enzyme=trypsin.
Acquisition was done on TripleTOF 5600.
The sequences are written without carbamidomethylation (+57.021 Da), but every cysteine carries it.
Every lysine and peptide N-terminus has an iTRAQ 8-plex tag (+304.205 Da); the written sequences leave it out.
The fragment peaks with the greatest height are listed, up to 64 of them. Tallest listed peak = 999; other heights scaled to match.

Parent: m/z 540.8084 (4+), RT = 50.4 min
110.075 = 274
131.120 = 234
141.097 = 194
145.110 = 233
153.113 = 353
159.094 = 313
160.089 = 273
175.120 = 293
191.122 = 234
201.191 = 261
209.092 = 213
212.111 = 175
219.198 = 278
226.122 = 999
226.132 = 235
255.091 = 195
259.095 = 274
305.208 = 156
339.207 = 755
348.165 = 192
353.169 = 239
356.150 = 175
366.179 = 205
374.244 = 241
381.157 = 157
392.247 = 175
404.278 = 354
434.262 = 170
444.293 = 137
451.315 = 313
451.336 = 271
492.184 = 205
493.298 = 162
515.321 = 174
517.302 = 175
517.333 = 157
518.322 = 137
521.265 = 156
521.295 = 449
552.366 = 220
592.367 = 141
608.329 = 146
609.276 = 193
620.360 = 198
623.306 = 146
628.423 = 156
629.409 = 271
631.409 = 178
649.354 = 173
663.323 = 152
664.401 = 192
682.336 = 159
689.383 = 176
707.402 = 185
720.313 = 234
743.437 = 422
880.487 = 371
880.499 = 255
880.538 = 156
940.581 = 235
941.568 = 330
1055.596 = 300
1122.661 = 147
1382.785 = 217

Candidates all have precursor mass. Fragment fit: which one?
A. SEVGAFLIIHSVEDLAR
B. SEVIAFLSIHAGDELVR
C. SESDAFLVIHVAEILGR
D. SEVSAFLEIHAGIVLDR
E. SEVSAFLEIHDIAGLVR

The answer is SEVSAFLEIHDIAGLVR, option E. Number of matched b and y ions: 4 for A, 4 for B, 4 for C, 7 for D and 10 for E.

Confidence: 0.99
Assignments: 175.120 [y1] | 392.247 [b1] | 444.293 [y4] | 493.298 [a2] | 515.321 [y5] | 521.295 [b2] | 592.367 [a3] | 620.360 [b3] | 628.423 [y6] | 689.383 [b4-H2O] | 743.437 [y7] | 880.499 [y8] | 1382.785 [y12]